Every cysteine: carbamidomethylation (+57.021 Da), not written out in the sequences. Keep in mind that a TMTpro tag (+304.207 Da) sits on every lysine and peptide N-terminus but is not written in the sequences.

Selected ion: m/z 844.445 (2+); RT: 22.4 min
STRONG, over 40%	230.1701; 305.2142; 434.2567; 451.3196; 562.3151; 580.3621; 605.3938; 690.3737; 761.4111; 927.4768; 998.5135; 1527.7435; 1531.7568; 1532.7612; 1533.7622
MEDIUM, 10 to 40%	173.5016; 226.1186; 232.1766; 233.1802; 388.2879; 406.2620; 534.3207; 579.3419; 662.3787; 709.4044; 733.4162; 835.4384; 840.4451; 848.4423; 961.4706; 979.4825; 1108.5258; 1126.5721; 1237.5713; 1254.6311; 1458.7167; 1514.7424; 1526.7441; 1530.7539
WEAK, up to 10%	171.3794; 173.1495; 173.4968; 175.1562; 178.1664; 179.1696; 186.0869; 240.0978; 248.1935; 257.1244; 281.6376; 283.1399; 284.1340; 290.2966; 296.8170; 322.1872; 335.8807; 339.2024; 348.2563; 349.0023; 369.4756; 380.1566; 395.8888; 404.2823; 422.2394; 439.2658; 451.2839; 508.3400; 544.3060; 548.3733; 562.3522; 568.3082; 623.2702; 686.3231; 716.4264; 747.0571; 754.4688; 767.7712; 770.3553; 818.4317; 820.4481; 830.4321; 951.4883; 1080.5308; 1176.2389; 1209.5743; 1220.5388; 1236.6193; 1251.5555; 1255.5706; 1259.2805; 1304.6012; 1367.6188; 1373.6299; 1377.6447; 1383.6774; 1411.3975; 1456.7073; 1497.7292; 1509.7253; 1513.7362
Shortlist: {"EQQASMEEK": "99%"}
Elemental formula: C58[13C]14H120N14[15N]4O25S
Monoisotopic mass: 1686.8744 Da
Share of listed intensity explained: 56%
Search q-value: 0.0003
Species: Rattus norvegicus
Measured neutral mass: 1686.875 Da
Identified fragments: y1 451.3196, y2 580.3621, y3 709.4044, y4 840.4451, y5 927.4768, y6 998.5135, y7 1126.5721, y8 1254.6311, b1 434.2567, b2 562.3151, b3 690.3737, b4 761.4111, b5 848.4423, b6 979.4825, b7 1108.5258, b8 1237.5713, y2-H2O 562.3522, y8-H2O 1236.6193, b2-H2O 544.3060, b5-H2O 830.4321, b6-H2O 961.4706, b8-NH3 1220.5388, a1 406.2620, a2 534.3207, a3 662.3787, a4 733.4162, a5 820.4481, a6 951.4883, a7 1080.5308, a8 1209.5743, p-H2O(2+) 835.4384, int QQ 257.1244, intact tag 305.2142

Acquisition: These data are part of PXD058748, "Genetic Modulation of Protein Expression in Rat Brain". Biological source: Rattus norvegicus. Sample details: material: whole brain. Proteolytic enzyme: trypsin. Fragmentation was carried out by HCD, with Orbitrap Fusion as the instrument.